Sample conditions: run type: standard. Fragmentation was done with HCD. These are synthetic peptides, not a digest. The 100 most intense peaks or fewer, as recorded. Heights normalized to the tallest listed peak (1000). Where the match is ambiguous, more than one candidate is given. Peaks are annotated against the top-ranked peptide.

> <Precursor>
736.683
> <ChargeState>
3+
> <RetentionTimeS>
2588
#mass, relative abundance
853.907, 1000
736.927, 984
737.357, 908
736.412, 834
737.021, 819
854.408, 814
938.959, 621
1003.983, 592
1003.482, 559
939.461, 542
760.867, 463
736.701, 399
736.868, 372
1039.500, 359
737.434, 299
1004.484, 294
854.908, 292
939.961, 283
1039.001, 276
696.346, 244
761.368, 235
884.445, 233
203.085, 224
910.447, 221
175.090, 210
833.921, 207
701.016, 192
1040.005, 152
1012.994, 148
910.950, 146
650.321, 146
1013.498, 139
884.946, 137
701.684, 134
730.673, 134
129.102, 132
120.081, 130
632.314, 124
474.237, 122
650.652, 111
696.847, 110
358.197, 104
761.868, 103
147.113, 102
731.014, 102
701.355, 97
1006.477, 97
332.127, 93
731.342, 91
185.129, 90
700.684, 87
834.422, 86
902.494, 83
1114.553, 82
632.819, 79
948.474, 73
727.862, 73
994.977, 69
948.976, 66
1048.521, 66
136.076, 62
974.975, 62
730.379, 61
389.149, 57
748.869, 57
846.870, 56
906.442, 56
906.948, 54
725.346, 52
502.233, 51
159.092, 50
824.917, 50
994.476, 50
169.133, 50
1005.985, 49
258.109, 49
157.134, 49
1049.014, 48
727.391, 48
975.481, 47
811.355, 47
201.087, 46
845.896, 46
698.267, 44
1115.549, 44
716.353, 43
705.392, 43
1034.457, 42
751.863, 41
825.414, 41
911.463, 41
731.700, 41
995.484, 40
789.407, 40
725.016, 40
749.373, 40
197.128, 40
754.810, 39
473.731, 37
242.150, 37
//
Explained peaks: 120.081 is imm. F, 159.092 is imm. W, 175.090 is a2, 201.087 is int. AE, 203.085 is b2, 258.109 is int. EQ, 332.127 is b3, 389.149 is b4, 473.731 is y7²⁺, 474.237 is a5, 502.233 is b5, 632.314 is y10²⁺, 632.819 is y10²⁺+i, 696.346 is y11²⁺, 696.847 is y11²⁺+i, 730.673 is p-H2O³⁺, 751.863 is b13-NH3²⁺, 760.867 is y12²⁺, 761.368 is y12²⁺+i, 761.868 is y12²⁺+2i, 853.907 is y13²⁺, 854.408 is y13²⁺+i, 854.908 is y13²⁺+2i, 910.447 is y14²⁺, 910.950 is y14²⁺+i, 938.959 is y15²⁺, 939.461 is y15²⁺+i, 939.961 is y15²⁺+2i, 994.476 is y16-H2O²⁺, 994.977 is y16-NH3²⁺, 995.484 is y16-NH3²⁺+i, 1003.482 is y16²⁺, 1003.983 is y16²⁺+i, 1004.484 is y16²⁺+2i, 1039.001 is y17²⁺, 1039.500 is y17²⁺+i, 1040.005 is y17²⁺+2i
Match: MAEGLWEQGFLRTPEQC[Carbamidomethyl]R
Estimated confidence: 0.99
Modifications: carbamidomethylation on C17; Elemental formula: C95H146N28O29S2; Theoretical neutral mass: 2207.0252 Da; Bond coverage: 9 of 17; Residues the ladder does not order: G9-L11, R12-R18